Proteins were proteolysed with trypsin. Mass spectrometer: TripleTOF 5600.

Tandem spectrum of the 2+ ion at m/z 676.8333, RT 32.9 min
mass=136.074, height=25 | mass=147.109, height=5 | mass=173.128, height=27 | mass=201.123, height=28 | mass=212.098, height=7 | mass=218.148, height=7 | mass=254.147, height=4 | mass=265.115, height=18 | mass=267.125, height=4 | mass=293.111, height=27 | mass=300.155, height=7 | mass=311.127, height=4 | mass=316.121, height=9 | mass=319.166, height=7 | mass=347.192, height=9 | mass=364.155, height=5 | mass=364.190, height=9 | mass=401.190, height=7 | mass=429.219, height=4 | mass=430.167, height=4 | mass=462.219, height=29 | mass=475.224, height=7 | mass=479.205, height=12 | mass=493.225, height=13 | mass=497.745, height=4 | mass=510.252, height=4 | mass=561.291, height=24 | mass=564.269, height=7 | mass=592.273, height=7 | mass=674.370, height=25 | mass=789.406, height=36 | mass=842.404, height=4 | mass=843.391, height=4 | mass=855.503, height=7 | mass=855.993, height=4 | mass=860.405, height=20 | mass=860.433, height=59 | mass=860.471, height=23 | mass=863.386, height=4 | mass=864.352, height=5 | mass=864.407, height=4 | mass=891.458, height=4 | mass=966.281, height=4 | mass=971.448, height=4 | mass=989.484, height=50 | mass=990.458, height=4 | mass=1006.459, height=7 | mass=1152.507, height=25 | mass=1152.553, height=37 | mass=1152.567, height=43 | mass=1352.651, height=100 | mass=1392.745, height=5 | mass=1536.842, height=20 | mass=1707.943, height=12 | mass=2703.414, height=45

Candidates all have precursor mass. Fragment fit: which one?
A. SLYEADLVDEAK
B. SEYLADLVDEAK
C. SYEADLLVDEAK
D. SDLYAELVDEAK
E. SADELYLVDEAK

Option A: SLYEADLVDEAK.

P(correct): 99%
Annotation: 136.074 = imm Y; 173.128 = a2; 201.123 = b2; 218.148 = y2; 293.111 = internal YE; 300.155 = internal ADL; 347.192 = y3; 364.190 = b3; 462.219 = y4; 475.224 = b4-H2O; 493.225 = b4; 561.291 = y5; 564.269 = b5; 674.370 = y6; 789.406 = y7; 860.433 = y8; 891.458 = b8; 989.484 = y9; 1006.459 = b9; 1152.553 = y10; 1352.651 = precursor